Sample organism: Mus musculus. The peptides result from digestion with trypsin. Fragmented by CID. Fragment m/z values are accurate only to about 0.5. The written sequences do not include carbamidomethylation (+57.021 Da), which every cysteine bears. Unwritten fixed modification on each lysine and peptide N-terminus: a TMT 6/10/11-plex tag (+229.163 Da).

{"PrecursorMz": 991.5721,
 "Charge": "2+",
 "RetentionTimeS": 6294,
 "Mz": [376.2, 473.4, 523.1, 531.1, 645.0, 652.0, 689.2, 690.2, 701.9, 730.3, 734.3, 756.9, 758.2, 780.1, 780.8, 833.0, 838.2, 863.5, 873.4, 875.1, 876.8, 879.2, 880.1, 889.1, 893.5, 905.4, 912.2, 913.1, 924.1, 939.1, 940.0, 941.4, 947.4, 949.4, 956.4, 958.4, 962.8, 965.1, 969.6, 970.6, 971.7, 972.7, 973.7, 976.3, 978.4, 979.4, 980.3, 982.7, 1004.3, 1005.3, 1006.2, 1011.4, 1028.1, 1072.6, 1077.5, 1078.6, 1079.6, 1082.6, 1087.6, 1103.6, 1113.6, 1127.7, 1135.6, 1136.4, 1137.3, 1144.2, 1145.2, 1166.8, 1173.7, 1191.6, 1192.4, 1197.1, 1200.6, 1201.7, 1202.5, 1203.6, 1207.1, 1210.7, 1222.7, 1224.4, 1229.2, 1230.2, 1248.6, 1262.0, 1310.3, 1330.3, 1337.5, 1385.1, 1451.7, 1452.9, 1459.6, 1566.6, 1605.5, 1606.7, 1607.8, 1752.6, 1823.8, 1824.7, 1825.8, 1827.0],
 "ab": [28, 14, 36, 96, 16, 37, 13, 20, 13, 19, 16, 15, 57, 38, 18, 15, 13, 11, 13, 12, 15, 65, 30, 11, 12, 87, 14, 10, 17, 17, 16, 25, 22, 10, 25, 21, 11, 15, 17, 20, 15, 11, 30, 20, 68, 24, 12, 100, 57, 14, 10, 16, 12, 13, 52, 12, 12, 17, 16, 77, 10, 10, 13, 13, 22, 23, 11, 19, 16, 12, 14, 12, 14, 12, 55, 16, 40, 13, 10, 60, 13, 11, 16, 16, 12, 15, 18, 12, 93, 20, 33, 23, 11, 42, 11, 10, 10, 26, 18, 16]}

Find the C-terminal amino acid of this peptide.
Lysine, K.

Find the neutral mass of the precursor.
1981.130 Da [(m/z − 1.00728) × 2].

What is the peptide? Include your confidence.
SVDNLFVVVQEFK
Reliability: 0.99

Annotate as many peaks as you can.
376.2: y1 | 523.1: y2 | 531.1: b3 | 645.0: b4 | 652.0: y3 | 730.3: a5 | 758.2: b5 | 780.1: y4 | 879.2: y5 | 880.1: y5 13C | 905.4: b6 | 978.4: y6 | 979.4: y6 13C | 982.7: parent-H2O 2+ | 1004.3: b7 | 1005.3: b7 13C | 1077.5: y7 | 1078.6: y7 13C | 1103.6: b8 | 1202.5: b9 | 1203.6: b9 13C | 1224.4: y8 | 1337.5: y9 | 1451.7: y10 | 1452.9: y10 13C | 1459.6: b11 | 1566.6: y11 | 1606.7: b12 | 1607.8: b12 13C

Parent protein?
tRNA (guanine(6)-N(2))-methyltransferase THUMP3 (Thumpd3, P97770), residues 92 to 104.

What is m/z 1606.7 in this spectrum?
The identity of the m/z 1606.7 peak is b12: the first 12 residues (SVDNLFVVVQEF), charge 1+.